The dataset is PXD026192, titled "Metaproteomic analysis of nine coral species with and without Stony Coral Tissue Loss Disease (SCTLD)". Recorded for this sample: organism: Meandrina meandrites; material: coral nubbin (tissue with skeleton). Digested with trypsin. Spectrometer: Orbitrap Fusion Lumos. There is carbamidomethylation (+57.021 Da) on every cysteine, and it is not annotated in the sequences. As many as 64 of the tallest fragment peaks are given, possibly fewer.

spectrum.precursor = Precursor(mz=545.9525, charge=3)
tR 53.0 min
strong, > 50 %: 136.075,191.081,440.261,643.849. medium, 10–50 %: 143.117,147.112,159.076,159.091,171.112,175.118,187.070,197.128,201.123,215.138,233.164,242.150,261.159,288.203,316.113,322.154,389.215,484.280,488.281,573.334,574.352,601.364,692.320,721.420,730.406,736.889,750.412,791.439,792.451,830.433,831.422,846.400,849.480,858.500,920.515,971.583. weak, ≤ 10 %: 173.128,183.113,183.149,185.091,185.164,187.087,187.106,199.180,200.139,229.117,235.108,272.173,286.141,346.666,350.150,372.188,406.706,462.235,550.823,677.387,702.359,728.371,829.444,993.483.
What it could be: none found
Measured neutral mass: 1634.836 Da